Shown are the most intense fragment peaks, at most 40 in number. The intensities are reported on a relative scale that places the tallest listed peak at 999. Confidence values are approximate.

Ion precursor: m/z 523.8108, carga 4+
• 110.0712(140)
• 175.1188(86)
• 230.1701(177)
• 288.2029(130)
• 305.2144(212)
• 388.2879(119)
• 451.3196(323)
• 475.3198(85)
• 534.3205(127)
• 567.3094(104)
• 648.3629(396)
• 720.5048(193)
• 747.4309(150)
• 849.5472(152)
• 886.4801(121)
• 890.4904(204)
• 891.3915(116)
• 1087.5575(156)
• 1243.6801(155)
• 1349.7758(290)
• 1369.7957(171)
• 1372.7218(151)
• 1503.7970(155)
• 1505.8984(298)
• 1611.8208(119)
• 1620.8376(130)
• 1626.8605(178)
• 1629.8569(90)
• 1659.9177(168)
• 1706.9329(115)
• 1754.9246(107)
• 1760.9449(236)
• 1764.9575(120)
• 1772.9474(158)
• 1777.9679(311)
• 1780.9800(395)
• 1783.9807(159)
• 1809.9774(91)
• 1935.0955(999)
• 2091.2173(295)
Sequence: (+304.21)-FDK(+304.21)EDEIRK(+304.21)
Estimated probability: 0.90
Calculated monoisotopic mass: 2091.2146 Da | Precursor error: -0.2 ppm | Intensity explained: 16% | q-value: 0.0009 | Protein match: Stalled ribosome sensor GCN1 (Gcn1, E9PVA8) | Position in protein: 1135-1143 | Organism: Mus musculus | Neutral mass: 2091.214 Da | Residues whose order the peaks leave open: F1-D2, K3-D5, I7-R8
Ions assigned:
• 110.0712(140) ?
• 175.1188(86) ?
• 230.1701(177) ?
• 288.2029(130) ?
• 305.2144(212) cleaved tag
• 388.2879(119) ?
• 451.3196(323) y(1)
• 475.3198(85) ?
• 534.3205(127) ?
• 567.3094(104) b(2)
• 648.3629(396) ?
• 720.5048(193) y(3)
• 747.4309(150) ?
• 849.5472(152) y(4)
• 886.4801(121) ?
• 890.4904(204) ?
• 891.3915(116) ?
• 1087.5575(156) ?
• 1243.6801(155) b(5)
• 1349.7758(290) ?
• 1369.7957(171) ?
• 1372.7218(151) b(6)
• 1503.7970(155) ?
• 1505.8984(298) ?
• 1611.8208(119) ?
• 1620.8376(130) ?
• 1626.8605(178) ?
• 1629.8569(90) ?
• 1659.9177(168) ?
• 1706.9329(115) ?
• 1754.9246(107) ?
• 1760.9449(236) ?
• 1764.9575(120) ?
• 1772.9474(158) ?
• 1777.9679(311) ?
• 1780.9800(395) ?
• 1783.9807(159) ?
• 1809.9774(91) ?
• 1935.0955(999) ?
• 2091.2173(295) ?

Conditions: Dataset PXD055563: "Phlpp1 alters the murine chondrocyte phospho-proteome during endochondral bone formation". The sample was taken from Mus musculus. Conditions of this sample: material: chondrocytes; extract: total protein (unenriched); fraction: 06. For digestion, trypsin was used. The instrument in this experiment was Orbitrap Fusion Lumos.